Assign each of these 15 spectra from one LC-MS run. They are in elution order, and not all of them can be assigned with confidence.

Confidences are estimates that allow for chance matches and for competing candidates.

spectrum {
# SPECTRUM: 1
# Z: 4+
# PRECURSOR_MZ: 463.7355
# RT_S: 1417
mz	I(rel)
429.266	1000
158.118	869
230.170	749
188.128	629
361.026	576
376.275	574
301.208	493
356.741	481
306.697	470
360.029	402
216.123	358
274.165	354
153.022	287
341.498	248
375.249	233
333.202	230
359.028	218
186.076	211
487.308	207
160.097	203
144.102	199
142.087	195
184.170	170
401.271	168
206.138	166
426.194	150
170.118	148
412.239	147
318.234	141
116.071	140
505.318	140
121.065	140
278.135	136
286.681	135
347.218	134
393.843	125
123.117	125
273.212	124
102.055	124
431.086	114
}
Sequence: [+229.1629]-AQPSQAAEEPAEK[+229.1629] + a calcium ion in place of two protons (+37.947 Da) (site open)
How sure: low
Next best: nothing close
Precursor neutral mass: 1850.913 Da
Interpreted peaks: 429.266 b2 | 230.170 intact tag | 376.275 y1 | 301.208 b1 | 487.308 y2-H2O | 401.271 a2 | 412.239 b2-NH3 | 505.318 y2 | 273.212 a1 | 102.055 imm. E

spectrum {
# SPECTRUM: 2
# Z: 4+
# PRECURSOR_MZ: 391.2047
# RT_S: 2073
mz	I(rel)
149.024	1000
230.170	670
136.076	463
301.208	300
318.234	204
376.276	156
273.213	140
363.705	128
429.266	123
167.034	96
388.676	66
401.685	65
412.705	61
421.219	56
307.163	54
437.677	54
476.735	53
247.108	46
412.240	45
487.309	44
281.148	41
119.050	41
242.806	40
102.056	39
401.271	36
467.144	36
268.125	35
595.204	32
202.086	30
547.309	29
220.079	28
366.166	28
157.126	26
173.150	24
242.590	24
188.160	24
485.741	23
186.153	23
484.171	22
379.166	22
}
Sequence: not identified
Precursor neutral mass: 1560.790 Da

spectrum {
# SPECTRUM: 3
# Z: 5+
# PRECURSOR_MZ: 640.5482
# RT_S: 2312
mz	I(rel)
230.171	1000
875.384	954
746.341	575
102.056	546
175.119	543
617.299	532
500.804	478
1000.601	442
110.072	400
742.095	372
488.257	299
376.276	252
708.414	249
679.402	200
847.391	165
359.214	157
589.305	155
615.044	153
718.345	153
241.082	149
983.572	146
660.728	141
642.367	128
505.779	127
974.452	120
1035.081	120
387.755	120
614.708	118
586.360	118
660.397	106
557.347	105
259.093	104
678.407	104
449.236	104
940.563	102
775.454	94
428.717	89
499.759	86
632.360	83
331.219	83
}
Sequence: [+229.1629]-EEEEEVTSGHK[+229.1629]EELIPEK[+229.1629]LER isolated at M+1
How sure: high
Next best: nothing close
Chemical formula: C130[13C]12H232N31[15N]3O48 | Calculated mass: 3196.7072 Da | Source protein: N-alpha-acetyltransferase 16, NatA auxiliary subunit (Naa16, Q9DBB4) | Precursor neutral mass: 3197.705 Da (M+1 peak)
Interpreted peaks: 230.171 intact tag | 875.384 b5 | 746.341 b4 | 102.056 imm. E | 175.119 y1 | 617.299 b3 | 500.804 y6(2+) | 1000.601 y6 | 110.072 imm. H | 742.095 y15(3+) | 488.257 b2 | 708.414 y14(3+) | 679.402 y13(3+) | 847.391 a5 | 359.214 b1 | 589.305 a3 | 615.044 y11(3+) isotope | 718.345 a4 | 241.082 int. EE-H2O | 983.572 y6-NH3 | 660.728 y12(3+) isotope | 974.452 b6 | 387.755 y4(2+) | 614.708 y11(3+) | 660.397 y12(3+) | 557.347 y7(2+) | 259.093 int. EE | 678.407 y9(2+) | 331.219 a1

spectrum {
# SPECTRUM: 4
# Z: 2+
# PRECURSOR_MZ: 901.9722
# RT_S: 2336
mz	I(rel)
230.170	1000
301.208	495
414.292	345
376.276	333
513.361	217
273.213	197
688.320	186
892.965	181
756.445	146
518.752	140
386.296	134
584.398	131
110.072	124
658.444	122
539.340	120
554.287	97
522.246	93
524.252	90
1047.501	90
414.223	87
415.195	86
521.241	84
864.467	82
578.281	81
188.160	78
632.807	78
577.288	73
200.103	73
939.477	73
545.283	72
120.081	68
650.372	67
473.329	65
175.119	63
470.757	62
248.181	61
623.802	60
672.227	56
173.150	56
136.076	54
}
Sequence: [+229.1629]-AIVAGDQNVEYK[+229.1629] with a calcium ion in place of two protons (+37.947 Da); the site is not settled
How sure: fairly high
Next best: nothing close
Source protein: Four and a half LIM domains protein 1 (Fhl1, P97447) | Precursor neutral mass: 1801.930 Da
Interpreted peaks: 230.170 intact tag | 301.208 b1 | 414.292 b2 | 376.276 y1 | 513.361 b3 | 273.213 a1 | 688.320 y3-H2O | 892.965 precursor-H2O(2+) | 756.445 b6 | 386.296 a2 | 584.398 b4 | 539.340 y2 | 524.252 y6(2+) | 1047.501 y6 | 136.076 imm. Y

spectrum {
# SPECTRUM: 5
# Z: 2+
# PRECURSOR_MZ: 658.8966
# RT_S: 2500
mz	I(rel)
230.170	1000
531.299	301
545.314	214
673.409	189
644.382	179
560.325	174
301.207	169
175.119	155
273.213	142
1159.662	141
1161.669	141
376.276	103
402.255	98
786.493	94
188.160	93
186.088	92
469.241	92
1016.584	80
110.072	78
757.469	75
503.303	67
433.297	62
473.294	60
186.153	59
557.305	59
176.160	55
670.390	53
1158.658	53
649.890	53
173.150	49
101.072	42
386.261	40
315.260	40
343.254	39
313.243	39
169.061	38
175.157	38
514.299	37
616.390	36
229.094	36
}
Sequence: [+229.1629]-ATEILSD[-18.0106]K[+229.1629]
How sure: fairly high
Next best: nothing close
Chemical formula: C53[13C]8H103N11[15N]2O18 | Calculated mass: 1315.7753 Da | Source protein: Nebulin (Neb, A0A571BF58) | Precursor neutral mass: 1315.779 Da
Interpreted peaks: 230.170 intact tag | 531.299 b3 | 673.409 y4 | 644.382 b4 | 560.325 y3 | 301.207 b1 | 273.213 a1 | 376.276 y1 | 402.255 b2 | 786.493 y5 | 1016.584 y7 | 757.469 b5 | 503.303 a3 | 473.294 y2 | 649.890 precursor-H2O(2+) | 616.390 a4

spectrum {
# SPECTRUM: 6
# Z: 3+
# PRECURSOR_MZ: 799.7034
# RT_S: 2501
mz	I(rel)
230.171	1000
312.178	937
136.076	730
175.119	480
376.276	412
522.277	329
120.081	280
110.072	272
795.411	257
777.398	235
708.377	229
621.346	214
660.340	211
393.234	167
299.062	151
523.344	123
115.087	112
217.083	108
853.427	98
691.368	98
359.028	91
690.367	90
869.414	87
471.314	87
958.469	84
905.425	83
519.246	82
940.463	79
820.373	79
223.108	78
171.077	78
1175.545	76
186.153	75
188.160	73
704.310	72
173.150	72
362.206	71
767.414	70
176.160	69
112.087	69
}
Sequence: [+229.1629]-YEVSSYTDQ[+0.9840]FSRNYDHR
How sure: medium
Next best: [+229.1629]-YEVSSYTDQFSRN[+0.9840]YDHR (very low)
Source protein: Tight junction protein 1 (Tjp1, P39447) | Precursor neutral mass: 2396.088 Da
Interpreted peaks, assuming the first: 230.171 intact tag | 312.178 y2 | 136.076 imm. Y | 175.119 y1 | 522.277 b2 | 120.081 imm. F | 110.072 imm. H | 795.411 b5 | 777.398 b5-H2O | 708.377 b4 | 621.346 b3 | 393.234 b1 | 217.083 int. TD | 690.367 b4-H2O | 958.469 b6 | 940.463 b6-H2O | 704.310 y5 | 767.414 a5 | 112.087 imm. R-NH3

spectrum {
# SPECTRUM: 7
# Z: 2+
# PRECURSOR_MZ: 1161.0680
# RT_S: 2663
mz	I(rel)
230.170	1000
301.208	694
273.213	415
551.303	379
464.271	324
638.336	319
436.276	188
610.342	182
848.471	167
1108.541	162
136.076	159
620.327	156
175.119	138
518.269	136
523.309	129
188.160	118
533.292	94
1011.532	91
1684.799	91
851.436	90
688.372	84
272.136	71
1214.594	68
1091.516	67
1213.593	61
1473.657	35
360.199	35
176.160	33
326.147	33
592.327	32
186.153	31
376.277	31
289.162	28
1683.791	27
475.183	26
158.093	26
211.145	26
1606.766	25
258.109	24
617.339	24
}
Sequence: [+229.1629]-AYSSPLYSDQQ[+0.9840]YAVSAANR
How sure: medium
Next best: [+229.1629]-AYSSPLYSDQ[+0.9840]QYAVSAANR (very low)
The fragments leave the site open.
Source protein: SH3 and cysteine-rich domain-containing protein 3 (Stac3, Q8BZ71) | Precursor neutral mass: 2320.121 Da
Interpreted peaks, assuming the first: 230.170 intact tag | 301.208 b1 | 273.213 a1 | 551.303 b3 | 464.271 b2 | 638.336 b4 | 436.276 a2 | 610.342 a4 | 848.471 b6 | 1108.541 y10 | 136.076 imm. Y | 620.327 b4-H2O | 175.119 y1 | 518.269 y5 | 523.309 a3 | 533.292 b3-H2O | 1011.532 b7 | 851.436 y8 | 688.372 y7 | 272.136 y2-NH3 | 1214.594 b9 isotope | 1091.516 y10-NH3 | 1213.593 b9 | 1473.657 y13 | 360.199 y3 | 289.162 y2 | 1683.791 y15 | 158.093 y1-NH3 | 211.145 int. PL | 258.109 int. QQ[+0.9840] | 617.339 y6

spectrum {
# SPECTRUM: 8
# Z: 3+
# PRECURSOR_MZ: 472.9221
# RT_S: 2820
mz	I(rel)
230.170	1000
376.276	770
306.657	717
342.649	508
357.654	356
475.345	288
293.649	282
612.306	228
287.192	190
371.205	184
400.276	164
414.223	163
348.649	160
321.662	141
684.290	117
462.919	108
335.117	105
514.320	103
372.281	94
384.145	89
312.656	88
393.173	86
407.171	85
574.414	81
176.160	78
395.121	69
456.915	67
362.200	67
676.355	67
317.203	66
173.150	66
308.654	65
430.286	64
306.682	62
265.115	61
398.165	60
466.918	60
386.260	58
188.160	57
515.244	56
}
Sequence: unassigned
Precursor neutral mass: 1415.744 Da

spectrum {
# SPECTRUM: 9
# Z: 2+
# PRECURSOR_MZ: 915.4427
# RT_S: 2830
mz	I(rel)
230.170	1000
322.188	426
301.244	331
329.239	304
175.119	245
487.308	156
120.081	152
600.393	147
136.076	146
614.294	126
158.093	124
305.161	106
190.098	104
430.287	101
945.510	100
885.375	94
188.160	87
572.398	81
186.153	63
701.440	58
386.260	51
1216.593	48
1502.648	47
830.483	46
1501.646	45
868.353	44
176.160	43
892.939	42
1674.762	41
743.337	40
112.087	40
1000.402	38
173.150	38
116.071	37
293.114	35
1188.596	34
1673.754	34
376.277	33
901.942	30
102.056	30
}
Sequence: [+229.1629]-VTGLTEGC[+57.0215]EYFFR, carrying a sodium ion in place of a proton (+21.982 Da) at an undetermined site
How sure: fairly high
Next best: nothing close
Source protein: Titin (Ttn, A2ASS6) | Precursor neutral mass: 1828.871 Da
Interpreted peaks: 230.170 intact tag | 322.188 y2 | 301.244 a1 | 329.239 b1 | 175.119 y1 | 487.308 b3 | 120.081 imm. F | 600.393 b4 | 136.076 imm. Y | 158.093 y1-NH3 | 305.161 y2-NH3 | 430.287 b2 | 572.398 a4 | 701.440 b5 | 1502.648 y12 isotope | 830.483 b6 | 1501.646 y12 | 112.087 imm. R-NH3 | 1000.402 y7 | 102.056 imm. E

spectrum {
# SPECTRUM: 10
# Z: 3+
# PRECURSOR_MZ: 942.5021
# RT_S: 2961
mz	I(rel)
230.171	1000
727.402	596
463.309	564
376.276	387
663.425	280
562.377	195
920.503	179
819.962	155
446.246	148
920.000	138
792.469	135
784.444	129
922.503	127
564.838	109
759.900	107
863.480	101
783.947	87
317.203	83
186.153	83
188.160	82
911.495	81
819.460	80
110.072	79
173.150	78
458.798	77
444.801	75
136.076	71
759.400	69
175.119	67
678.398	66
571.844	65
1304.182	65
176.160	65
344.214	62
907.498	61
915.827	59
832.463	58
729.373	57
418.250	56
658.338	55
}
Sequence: [+229.1629]-SELK[+229.1629]M[+15.9949]EID[-18.0106]DLASNMETVSK[+229.1629]
How sure: low
Next best: [+229.1629]-SELK[+229.1629]M[+15.9949]EIDD[-18.0106]LASNMETVSK[+229.1629] (low); [+229.1629]-SELK[+229.1629]M[+15.9949]E[-18.0106]IDDLASNMETVSK[+229.1629] (very low)
The fragments leave the site open.
Source protein: Myosin-4 (Myh4, Q5SX39) | Precursor neutral mass: 2824.484 Da
Interpreted peaks, assuming the first: 230.171 intact tag | 463.309 y2 | 376.276 y1 | 663.425 y4 | 562.377 y3 | 446.246 b2 | 792.469 y5 | 759.900 b9(2+) isotope | 317.203 b1 | 458.798 b4(2+) | 759.400 b9(2+) | 418.250 a2

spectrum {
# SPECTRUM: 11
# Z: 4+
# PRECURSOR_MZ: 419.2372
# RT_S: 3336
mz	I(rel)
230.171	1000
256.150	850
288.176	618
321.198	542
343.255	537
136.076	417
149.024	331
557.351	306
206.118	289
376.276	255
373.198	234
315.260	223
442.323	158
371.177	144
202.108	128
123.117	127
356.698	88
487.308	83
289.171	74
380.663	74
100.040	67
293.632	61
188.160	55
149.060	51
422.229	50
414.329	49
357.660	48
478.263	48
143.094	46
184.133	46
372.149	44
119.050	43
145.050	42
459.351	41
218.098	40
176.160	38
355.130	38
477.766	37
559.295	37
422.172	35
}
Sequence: [+229.1629]-LVDYLEGIQK[+229.1629] + a calcium ion in place of two protons (+37.947 Da) (site open)
How sure: fairly high
Next best: nothing close
Source protein: Cytochrome c oxidase assembly factor 7 (Coa7, Q921H9) | Precursor neutral mass: 1672.920 Da
Interpreted peaks: 230.171 intact tag | 343.255 b1 | 136.076 imm. Y | 557.351 b3 | 376.276 y1 | 315.260 a1 | 442.323 b2 | 487.308 y2-NH3 | 414.329 a2 | 477.766 y6(2+) | 559.295 y7(2+)

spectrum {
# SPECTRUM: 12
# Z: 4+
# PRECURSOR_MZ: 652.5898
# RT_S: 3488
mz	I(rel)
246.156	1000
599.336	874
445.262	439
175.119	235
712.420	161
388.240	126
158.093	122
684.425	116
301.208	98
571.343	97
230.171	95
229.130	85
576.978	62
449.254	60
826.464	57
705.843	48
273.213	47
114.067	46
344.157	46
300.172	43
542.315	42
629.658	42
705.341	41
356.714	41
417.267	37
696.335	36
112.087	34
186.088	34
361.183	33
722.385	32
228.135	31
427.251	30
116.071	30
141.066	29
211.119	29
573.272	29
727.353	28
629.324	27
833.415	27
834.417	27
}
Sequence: [+229.1629]-ASGPGLNASGIPASLPVEFTIDAR with a calcium ion in place of two protons (+37.947 Da) (unlocalised)
How sure: fairly high
Next best: nothing close
Source protein: Filamin-C (Flnc, Q8VHX6) | Precursor neutral mass: 2606.330 Da
Interpreted peaks: 246.156 y2 | 599.336 b5 | 445.262 b3 | 175.119 y1 | 712.420 b6 | 388.240 b2 | 158.093 y1-NH3 | 684.425 a6 | 301.208 b1 | 571.343 a5 | 230.171 intact tag | 229.130 y2-NH3 | 826.464 b7 | 273.213 a1 | 344.157 y3-NH3 | 542.315 b4 | 417.267 a3 | 112.087 imm. R-NH3 | 186.088 int. NA | 361.183 y3 | 722.385 y6 | 228.135 int. LN | 427.251 b3-H2O | 727.353 y13(2+)

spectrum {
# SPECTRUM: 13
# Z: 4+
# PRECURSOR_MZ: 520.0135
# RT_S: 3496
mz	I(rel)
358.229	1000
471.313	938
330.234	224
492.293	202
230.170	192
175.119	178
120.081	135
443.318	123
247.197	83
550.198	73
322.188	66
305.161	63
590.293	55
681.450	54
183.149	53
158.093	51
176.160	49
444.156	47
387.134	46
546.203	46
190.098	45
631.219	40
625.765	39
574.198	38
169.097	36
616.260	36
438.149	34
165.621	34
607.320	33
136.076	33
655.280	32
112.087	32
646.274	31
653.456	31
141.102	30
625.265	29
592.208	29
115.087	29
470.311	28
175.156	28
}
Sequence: [+229.1629]-QLPLSPAYFGEDGIFR + a calcium ion in place of two protons (+37.947 Da) (site open)
How sure: fairly high
Next best: nothing close
Source protein: Pre-B-cell leukemia transcription factor-interacting protein 1 (Pbxip1, Q3TVI8) | Precursor neutral mass: 2076.025 Da
Interpreted peaks: 358.229 b1 | 471.313 b2 | 330.234 a1 | 492.293 y4 | 230.170 intact tag | 175.119 y1 | 120.081 imm. F | 443.318 a2 | 322.188 y2 | 305.161 y2-NH3 | 590.293 y5-NH3 | 681.450 b4 | 158.093 y1-NH3 | 169.097 int. PA | 607.320 y5 | 136.076 imm. Y | 655.280 y11(2+) | 112.087 imm. R-NH3 | 646.274 y11-H2O(2+) | 653.456 a4 | 141.102 int. PA-CO

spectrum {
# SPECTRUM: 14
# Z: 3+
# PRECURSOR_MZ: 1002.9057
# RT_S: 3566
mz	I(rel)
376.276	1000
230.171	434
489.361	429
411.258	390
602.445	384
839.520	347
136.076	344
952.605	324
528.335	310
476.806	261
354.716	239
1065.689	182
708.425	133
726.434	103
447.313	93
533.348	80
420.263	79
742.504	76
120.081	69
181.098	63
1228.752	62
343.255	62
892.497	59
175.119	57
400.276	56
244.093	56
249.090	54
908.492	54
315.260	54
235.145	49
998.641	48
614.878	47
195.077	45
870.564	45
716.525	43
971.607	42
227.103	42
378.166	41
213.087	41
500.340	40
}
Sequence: [+229.1629]-IGQPTLLLYVDAGAETM[+15.9949]TQ[+0.9840]RLLK[+229.1629]
How sure: medium
Next best: [+229.1629]-IGQPTLLLYVDAGAETM[+15.9949]TQRLLK[+229.1629] isolated at M+1 (very low)
Deamidation and a 13C precursor both add about 1 Da.
Source protein: Adenylate kinase isoenzyme 1 (Ak1, Q9R0Y5) | Precursor neutral mass: 3005.695 Da
Interpreted peaks, assuming the first: 376.276 y1 | 230.171 intact tag | 489.361 y2 | 602.445 y3 | 839.520 b6 | 136.076 imm. Y | 952.605 b7 | 528.335 b3 | 1065.689 b8 | 708.425 b5-H2O | 726.434 b5 | 1228.752 b9 | 343.255 b1 | 400.276 b2 | 244.093 int. DAG | 249.090 int. TM[+15.9949] | 315.260 a1 | 870.564 y5-NH3 | 971.607 y6-NH3 | 378.166 int. YVD | 500.340 a3

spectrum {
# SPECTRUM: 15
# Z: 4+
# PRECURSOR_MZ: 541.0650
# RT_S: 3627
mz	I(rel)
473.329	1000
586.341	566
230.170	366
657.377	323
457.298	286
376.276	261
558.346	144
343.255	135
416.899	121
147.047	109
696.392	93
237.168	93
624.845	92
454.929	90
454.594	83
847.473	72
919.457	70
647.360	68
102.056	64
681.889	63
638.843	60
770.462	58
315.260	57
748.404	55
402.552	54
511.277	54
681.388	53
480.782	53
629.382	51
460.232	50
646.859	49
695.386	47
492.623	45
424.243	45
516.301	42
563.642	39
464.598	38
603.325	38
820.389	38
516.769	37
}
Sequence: [+229.1629]-INEAIVAVQAIIADPK[+229.1629] with a calcium ion in place of two protons (+37.947 Da); the site is not settled
How sure: fairly high
Next best: nothing close
Source protein: RNA transcription, translation and transport factor protein (RTRAF, Q9CQE8) | Precursor neutral mass: 2160.231 Da
Interpreted peaks: 473.329 y2 | 586.341 b3 | 230.170 intact tag | 657.377 b4 | 457.298 b2 | 376.276 y1 | 558.346 a3 | 343.255 b1 | 696.392 y11(2+) | 237.168 y2(2+) | 647.360 y10(2+) isotope | 102.056 imm. E | 770.462 b5 | 315.260 a1 | 629.382 a4 | 646.859 y10(2+)

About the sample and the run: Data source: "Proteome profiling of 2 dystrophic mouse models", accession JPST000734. The sample originates from Mus musculus. Recorded for this sample: strain: C57BL/6 background; material: tibialis anterior muscle; health: mixed: healthy and Duchenne muscular dystrophy models; multiplexed genotypes: wild type, mdx, mdx52 (3 mice each); fraction: IEF fraction 41. Peptides were generated by digestion with trypsin. Mass spectrometer Q Exactive, fragmentation HCD.